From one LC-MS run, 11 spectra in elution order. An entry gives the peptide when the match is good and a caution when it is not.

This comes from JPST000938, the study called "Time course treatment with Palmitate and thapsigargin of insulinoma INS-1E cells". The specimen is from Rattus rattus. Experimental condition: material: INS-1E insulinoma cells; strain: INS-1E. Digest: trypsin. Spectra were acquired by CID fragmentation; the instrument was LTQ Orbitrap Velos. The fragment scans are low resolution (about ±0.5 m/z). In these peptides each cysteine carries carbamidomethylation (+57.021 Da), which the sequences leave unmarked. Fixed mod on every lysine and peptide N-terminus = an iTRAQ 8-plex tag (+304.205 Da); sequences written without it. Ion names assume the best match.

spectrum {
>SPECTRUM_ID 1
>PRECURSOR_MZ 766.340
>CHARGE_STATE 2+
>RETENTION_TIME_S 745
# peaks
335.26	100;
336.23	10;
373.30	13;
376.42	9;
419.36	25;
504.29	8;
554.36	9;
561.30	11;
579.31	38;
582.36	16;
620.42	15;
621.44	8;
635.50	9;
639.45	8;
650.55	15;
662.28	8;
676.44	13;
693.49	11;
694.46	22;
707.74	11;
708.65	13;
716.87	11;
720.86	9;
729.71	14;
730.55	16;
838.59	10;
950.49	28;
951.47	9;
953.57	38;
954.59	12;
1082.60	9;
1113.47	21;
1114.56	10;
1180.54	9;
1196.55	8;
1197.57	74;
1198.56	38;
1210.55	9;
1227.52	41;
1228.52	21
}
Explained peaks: 335.26 = y2, 579.31 = y4, 694.46 = y5, 950.49 = y8, 1113.47 = y9, 419.36 = b1, 582.36 = b2, 639.45 = b3, 838.59 = b5, 953.57 = b6, 1082.60 = b7, 1197.57 = b8, 561.30 = y4-H2O, 1180.54 = b8-NH3, 554.36 = a2, 951.47 = y8 M+1, 954.59 = b6 M+1, 1114.56 = y9 M+1, 1198.56 = b8 M+1
ID: NYGQADEDCR, probability 99%
Elemental formula: C54[13C]7H94N19[15N]O24S
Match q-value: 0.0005

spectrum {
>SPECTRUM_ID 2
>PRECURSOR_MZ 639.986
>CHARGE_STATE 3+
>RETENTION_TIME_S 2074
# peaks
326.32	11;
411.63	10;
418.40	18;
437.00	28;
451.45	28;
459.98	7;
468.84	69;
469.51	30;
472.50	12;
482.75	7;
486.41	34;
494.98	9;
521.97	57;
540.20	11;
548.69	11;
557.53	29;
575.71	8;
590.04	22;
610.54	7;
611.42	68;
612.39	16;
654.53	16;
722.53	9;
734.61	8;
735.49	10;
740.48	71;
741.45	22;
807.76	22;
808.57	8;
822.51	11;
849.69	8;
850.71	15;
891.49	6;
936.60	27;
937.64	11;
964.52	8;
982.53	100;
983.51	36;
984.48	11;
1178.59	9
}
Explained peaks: 451.45 = y1, 611.42 = y2, 740.48 = y3, 936.60 = y5, 468.84 = y5(2+), 548.69 = y6(2+), 418.40 = b1, 735.49 = b4, 822.51 = b5, 982.53 = b6, 1178.59 = b8, 590.04 = b8(2+), 654.53 = b9(2+), 734.61 = b10(2+), 722.53 = y3-H2O, 459.98 = y5-H2O(2+), 964.52 = b6-H2O, 482.75 = b6-H2O(2+), 612.39 = y2 M+1, 741.45 = y3 M+1, 937.64 = y5 M+1, 983.51 = b6 M+1
ID: LSDDSCPVECK, probability 99%
Elemental formula: C65[13C]14H132N20[15N]2O28S2
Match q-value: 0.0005

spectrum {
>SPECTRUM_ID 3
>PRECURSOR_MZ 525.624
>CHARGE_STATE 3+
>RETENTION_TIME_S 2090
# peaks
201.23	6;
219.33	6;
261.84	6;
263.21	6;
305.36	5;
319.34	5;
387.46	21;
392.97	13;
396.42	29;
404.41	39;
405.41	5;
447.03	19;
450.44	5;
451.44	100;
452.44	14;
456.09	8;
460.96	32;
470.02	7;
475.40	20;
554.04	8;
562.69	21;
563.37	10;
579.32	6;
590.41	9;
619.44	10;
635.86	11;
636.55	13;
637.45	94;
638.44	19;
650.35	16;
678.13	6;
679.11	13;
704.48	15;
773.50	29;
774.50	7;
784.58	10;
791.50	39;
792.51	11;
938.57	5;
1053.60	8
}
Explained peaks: 451.44 = y1, 261.84 = y2(2+), 637.45 = y3, 319.34 = y3(2+), 784.58 = y4, 392.97 = y4(2+), 404.41 = b1, 475.40 = b2, 590.41 = b3, 704.48 = b4, 791.50 = b5, 396.42 = b5(2+), 938.57 = b6, 470.02 = b6(2+), 1053.60 = b7, 562.69 = b8(2+), 619.44 = y3-H2O, 773.50 = b5-H2O, 387.46 = b5-H2O(2+), 460.96 = b6-H2O(2+), 554.04 = b8-H2O(2+), 405.41 = b1 M+1, 452.44 = y1 M+1, 638.44 = y3 M+1, 792.51 = b5 M+1
ID: VADNSFDAK, probability 99%
Elemental formula: C55[13C]14H111N17[15N]2O22
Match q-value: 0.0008

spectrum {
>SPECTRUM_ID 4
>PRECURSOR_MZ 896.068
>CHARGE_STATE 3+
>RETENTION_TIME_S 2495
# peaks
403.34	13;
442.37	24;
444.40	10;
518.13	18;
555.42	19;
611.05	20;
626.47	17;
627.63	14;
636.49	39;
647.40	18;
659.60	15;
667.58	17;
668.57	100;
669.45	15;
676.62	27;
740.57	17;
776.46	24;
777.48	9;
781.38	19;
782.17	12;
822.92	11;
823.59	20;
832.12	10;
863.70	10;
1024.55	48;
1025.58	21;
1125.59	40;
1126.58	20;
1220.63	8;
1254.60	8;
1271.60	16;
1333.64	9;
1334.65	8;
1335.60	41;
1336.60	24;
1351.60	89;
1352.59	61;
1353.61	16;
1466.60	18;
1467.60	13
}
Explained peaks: 403.34 = y3, 647.40 = y5, 776.46 = y6, 1024.55 = y8, 1125.59 = y9, 1254.60 = y10, 1351.60 = y11, 676.62 = y11(2+), 1466.60 = y12, 442.37 = b1, 555.42 = b2, 626.47 = b3, 740.57 = b4, 444.40 = b5(2+), 518.13 = b6(2+), 1220.63 = b8, 611.05 = b8(2+), 1335.60 = b9, 668.57 = b9(2+), 781.38 = b11(2+), 832.12 = b12(2+), 1333.64 = y11-H2O, 822.92 = b12-H2O(2+), 777.48 = y6 M+1, 1025.58 = y8 M+1, 1126.58 = y9 M+1, 1334.65 = y11-H2O M+1, 1336.60 = b9 M+1, 1352.59 = y11 M+1, 1467.60 = y12 M+1
ID: HLANM[+15.9949]M[+15.9949]GEDPETFTEEDIDR, probability 99%
Elemental formula: C104[13C]7H172N29[15N]O43S2
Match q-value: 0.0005

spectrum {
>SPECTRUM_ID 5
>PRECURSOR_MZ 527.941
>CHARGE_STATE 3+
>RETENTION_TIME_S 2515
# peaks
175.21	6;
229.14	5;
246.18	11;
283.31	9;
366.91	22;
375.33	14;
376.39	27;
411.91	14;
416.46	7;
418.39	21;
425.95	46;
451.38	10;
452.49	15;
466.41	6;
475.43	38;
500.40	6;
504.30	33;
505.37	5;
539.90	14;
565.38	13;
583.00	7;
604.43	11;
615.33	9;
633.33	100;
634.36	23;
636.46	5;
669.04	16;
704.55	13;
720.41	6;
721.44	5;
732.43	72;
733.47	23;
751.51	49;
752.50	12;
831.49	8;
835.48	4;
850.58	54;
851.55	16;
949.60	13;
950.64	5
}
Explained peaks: 175.21 = y1, 246.18 = y2, 375.33 = y3, 504.30 = y4, 633.33 = y5, 732.43 = y6, 366.91 = y6(2+), 831.49 = y7, 416.46 = y7(2+), 583.00 = y10(2+), 418.39 = b1, 565.38 = b2, 283.31 = b2(2+), 636.46 = b3, 751.51 = b4, 376.39 = b4(2+), 850.58 = b5, 425.95 = b5(2+), 949.60 = b6, 475.43 = b6(2+), 539.90 = b7(2+), 604.43 = b8(2+), 669.04 = b9(2+), 704.55 = b10(2+), 229.14 = y2-NH3, 615.33 = y5-H2O, 500.40 = y9-H2O(2+), 466.41 = b6-H2O(2+), 505.37 = y4 M+1, 634.36 = y5 M+1, 752.50 = b4 M+1, 851.55 = b5 M+1, 950.64 = b6 M+1
ID: LM[+15.9949]ADVVEEEAR, probability 99%
Elemental formula: C59[13C]7H112N17[15N]O24S
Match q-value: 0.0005

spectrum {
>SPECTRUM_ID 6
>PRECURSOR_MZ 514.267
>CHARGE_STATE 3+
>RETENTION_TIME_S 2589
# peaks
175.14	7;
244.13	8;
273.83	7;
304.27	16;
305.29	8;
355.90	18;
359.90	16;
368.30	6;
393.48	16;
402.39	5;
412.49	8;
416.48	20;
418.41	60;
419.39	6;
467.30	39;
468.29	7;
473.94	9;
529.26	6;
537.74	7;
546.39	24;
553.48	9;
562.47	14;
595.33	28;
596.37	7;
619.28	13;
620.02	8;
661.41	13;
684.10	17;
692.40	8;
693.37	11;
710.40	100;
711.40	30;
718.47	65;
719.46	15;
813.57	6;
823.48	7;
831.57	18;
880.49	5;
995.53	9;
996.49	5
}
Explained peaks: 175.14 = y1, 304.27 = y2, 467.30 = y3, 595.33 = y4, 710.40 = y5, 355.90 = y5(2+), 823.48 = y6, 412.49 = y6(2+), 880.49 = y7, 995.53 = y8, 562.47 = y9(2+), 418.41 = b1, 546.39 = b2, 273.83 = b2(2+), 661.41 = b3, 718.47 = b4, 359.90 = b4(2+), 831.57 = b5, 416.48 = b5(2+), 473.94 = b6(2+), 537.74 = b7(2+), 619.28 = b8(2+), 684.10 = b9(2+), 692.40 = y5-H2O, 693.37 = y5-NH3, 553.48 = y9-H2O(2+), 813.57 = b5-H2O, 419.39 = b1 M+1, 468.29 = y3 M+1, 596.37 = y4 M+1, 711.40 = y5 M+1, 719.46 = b4 M+1, 996.49 = y8 M+1
ID: LQDGLDQYER, probability 99%
Elemental formula: C59[13C]7H105N18[15N]O23
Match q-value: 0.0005

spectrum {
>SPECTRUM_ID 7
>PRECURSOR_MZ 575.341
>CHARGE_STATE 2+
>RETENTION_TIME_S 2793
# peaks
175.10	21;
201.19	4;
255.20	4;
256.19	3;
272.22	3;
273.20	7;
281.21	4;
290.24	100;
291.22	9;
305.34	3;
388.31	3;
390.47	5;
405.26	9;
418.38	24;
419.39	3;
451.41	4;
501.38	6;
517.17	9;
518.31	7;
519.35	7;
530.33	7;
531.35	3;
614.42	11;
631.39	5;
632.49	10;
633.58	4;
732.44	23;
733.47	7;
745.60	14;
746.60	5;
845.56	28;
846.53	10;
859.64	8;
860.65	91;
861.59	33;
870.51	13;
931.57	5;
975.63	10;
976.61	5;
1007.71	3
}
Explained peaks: 175.10 = y1, 290.24 = y2, 405.26 = y3, 631.39 = y5, 519.35 = b2, 632.49 = b3, 745.60 = b4, 860.65 = b5, 975.63 = b6, 272.22 = y2-H2O, 273.20 = y2-NH3, 388.31 = y3-NH3, 614.42 = y5-NH3 or b3-H2O, 633.58 = b3 M+1, 746.60 = b4 M+1, 861.59 = b5 M+1, 976.61 = b6 M+1
ID: TLIIDDR, probability 85%; alternatively LTIIDDR, probability 15%
Elemental formula: C43[13C]7H88N13[15N]O16
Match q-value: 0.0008

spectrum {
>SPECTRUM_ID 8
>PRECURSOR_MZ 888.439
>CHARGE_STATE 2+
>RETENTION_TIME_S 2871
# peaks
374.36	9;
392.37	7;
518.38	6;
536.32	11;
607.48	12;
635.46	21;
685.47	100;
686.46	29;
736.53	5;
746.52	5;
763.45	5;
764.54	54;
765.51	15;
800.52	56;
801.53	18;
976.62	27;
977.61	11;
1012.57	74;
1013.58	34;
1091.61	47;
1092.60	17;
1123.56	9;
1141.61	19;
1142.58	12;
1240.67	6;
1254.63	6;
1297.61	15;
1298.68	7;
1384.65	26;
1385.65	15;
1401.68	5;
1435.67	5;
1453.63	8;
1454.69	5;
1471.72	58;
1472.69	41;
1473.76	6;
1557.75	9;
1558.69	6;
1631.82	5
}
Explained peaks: 685.47 = y5, 800.52 = y6, 1012.57 = y8, 1141.61 = y9, 1240.67 = y10, 1297.61 = y11, 1384.65 = y12, 392.37 = b1, 536.32 = b3, 635.46 = b4, 764.54 = b5, 976.62 = b7, 1091.61 = b8, 1254.63 = b9, 1401.68 = b10, 1123.56 = y9-H2O, 518.38 = b3-H2O, 746.52 = b5-H2O, 607.48 = a4, 736.53 = a5, 686.46 = y5 M+1, 765.51 = b5 M+1, 801.53 = y6 M+1, 977.61 = b7 M+1, 1013.58 = y8 M+1, 1092.60 = b8 M+1, 1142.58 = y9 M+1, 1298.68 = y11 M+1, 1385.65 = y12 M+1
ID: SSGVEPDDYFLSR, probability 99%
Elemental formula: C71[13C]7H118N19[15N]O27
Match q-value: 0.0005

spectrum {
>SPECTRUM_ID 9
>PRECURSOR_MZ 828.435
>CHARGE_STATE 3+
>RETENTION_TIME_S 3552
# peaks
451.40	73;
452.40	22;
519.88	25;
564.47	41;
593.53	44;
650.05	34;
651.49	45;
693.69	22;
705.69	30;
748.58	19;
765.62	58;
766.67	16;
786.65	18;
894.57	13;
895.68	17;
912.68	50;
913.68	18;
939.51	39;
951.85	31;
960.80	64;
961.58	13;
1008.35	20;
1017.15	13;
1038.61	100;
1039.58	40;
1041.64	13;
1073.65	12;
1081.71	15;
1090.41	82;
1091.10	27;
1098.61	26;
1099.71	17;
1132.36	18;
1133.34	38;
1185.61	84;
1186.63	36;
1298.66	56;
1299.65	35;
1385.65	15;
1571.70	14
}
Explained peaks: 451.40 = y1, 564.47 = y2, 651.49 = y3, 765.62 = y4, 912.68 = y5, 1041.64 = y6, 1098.61 = y7, 939.51 = b6, 1038.61 = b7, 519.88 = b7(2+), 1385.65 = b10, 693.69 = b10(2+), 1571.70 = b12, 786.65 = b12(2+), 960.80 = b15(2+), 748.58 = y4-NH3, 894.57 = y5-H2O, 895.68 = y5-NH3, 1081.71 = y7-NH3, 951.85 = b15-H2O(2+), 593.53 = y8(2+) or b8(2+), 650.05 = y9(2+) or b9(2+), 1185.61 = y8 or b8, 1298.66 = b9 or y9, 766.67 = y4 M+1, 913.68 = y5 M+1, 1039.58 = b7 M+1, 1099.71 = y7 M+1
ID: FDGGEEVFLSGEFNSLK, probability 99%
Elemental formula: C99[13C]14H171N25[15N]2O35
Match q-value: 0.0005

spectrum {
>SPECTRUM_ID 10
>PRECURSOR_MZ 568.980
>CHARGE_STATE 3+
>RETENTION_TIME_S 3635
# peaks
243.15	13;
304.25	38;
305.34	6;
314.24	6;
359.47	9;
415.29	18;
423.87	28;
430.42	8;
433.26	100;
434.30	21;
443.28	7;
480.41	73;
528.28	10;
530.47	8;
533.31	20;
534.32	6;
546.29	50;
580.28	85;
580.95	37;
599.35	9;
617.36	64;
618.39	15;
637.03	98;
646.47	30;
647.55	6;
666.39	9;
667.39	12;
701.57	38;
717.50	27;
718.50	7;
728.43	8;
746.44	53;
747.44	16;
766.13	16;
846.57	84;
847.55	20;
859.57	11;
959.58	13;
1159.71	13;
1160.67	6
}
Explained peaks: 304.25 = y2, 433.26 = y3, 546.29 = y4, 617.36 = y5, 746.44 = y6, 859.57 = y7, 430.42 = y7(2+), 530.47 = y9(2+), 533.31 = b2, 646.47 = b3, 717.50 = b4, 359.47 = b4(2+), 846.57 = b5, 423.87 = b5(2+), 959.58 = b6, 480.41 = b6(2+), 1159.71 = b8, 580.28 = b8(2+), 637.03 = b9(2+), 701.57 = b10(2+), 766.13 = b11(2+), 415.29 = y3-H2O, 528.28 = y4-H2O, 599.35 = y5-H2O, 728.43 = y6-H2O, 534.32 = b2 M+1, 618.39 = y5 M+1, 647.55 = b3 M+1, 718.50 = b4 M+1, 747.44 = y6 M+1, 847.55 = b5 M+1, 1160.67 = b8 M+1
ID: EVLAELEALEER, probability 99%
Elemental formula: C67[13C]7H125N18[15N]O26
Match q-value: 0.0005

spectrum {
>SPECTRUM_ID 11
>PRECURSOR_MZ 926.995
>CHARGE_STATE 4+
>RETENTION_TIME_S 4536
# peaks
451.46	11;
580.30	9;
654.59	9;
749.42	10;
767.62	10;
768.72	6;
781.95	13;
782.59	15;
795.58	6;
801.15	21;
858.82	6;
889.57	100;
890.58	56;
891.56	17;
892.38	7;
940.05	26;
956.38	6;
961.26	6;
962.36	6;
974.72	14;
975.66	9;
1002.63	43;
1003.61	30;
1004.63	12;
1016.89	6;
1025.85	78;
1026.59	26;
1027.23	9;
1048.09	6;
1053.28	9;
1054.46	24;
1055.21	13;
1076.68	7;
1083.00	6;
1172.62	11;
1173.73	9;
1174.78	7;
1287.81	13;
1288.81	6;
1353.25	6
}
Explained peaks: 580.30 = y4, 889.57 = y7, 1002.63 = y8, 1172.62 = y10, 1287.81 = y11, 974.72 = b6, 781.95 = b12(2+), 1025.85 = b16(2+), 1054.46 = b17(2+), 890.58 = y7 M+1, 975.66 = b6 M+1, 1003.61 = y8 M+1, 1173.73 = y10 M+1, 1288.81 = y11 M+1
ID: QLVETVSCGGNLLM[+15.9949]NIGPTLDGIIPVIFEER, probability 60%